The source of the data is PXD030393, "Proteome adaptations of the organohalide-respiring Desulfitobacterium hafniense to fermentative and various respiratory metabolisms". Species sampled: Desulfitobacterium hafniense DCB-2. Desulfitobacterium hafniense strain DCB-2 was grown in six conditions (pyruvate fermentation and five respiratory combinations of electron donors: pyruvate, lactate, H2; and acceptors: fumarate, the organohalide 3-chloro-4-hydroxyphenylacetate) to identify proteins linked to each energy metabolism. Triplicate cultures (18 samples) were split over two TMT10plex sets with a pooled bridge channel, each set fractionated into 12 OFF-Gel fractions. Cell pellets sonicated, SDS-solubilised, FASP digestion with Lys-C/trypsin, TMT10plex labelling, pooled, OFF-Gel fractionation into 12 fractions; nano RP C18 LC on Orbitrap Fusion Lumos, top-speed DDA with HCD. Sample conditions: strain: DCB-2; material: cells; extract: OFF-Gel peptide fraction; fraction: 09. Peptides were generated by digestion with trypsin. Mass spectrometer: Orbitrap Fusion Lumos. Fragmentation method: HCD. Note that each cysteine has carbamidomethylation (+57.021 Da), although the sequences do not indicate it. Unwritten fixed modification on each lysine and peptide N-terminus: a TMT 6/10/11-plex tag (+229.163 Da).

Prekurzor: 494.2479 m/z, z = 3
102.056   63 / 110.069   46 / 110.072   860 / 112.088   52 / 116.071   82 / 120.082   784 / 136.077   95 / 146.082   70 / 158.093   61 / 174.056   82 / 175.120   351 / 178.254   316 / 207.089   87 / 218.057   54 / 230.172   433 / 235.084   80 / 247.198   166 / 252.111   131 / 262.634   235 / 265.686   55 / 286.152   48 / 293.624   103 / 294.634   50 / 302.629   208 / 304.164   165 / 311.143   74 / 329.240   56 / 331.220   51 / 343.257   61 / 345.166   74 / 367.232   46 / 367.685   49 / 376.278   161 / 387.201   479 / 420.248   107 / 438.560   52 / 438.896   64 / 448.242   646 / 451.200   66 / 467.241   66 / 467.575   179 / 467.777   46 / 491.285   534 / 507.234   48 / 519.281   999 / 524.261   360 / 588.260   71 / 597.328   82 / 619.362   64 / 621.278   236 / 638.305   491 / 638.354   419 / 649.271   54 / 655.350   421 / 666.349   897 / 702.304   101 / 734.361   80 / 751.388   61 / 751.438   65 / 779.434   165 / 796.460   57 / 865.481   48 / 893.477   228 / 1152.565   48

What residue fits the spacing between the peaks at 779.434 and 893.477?
Observed 114.043, residue mass 114.043, matched to asparagine (N).

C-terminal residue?
R (arginine).

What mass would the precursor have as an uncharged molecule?
Take the m/z, subtract 1.00728, multiply what remains by 3, and you get 1479.722 Da.

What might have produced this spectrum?
W(diox)AFINHM(ox)ER
Certainty: 90%

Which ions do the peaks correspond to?
b2 519.281; b3 666.349; H immonium 110.072; F immonium 120.082; b1 448.242; a2 491.285; y5-CH4SO 638.305; y3-CH4SO 387.201; tag ion 230.172; a3 638.354; y4-CH4SO 524.261; y1 175.120; y4-CH4SO++ 262.634; b5 893.477; y2 304.164; b4 779.434; int. NH 252.111; a1 420.248; y5 702.304; y4 588.260; y3 451.200; a4 751.438; E immonium 102.056; y6-CH4SO 751.388; y1-NH3 158.093; R-NH3 immonium 112.088; y4++ 294.634; y2-H2O 286.152; a5 865.481

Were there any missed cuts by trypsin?
None present.

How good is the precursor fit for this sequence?
Calculated m/z: 494.2450; error: +5.9 ppm.

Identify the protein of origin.
Metal dependent phosphohydrolase (Dhaf_2464, B8FU78), residues 3 to 11.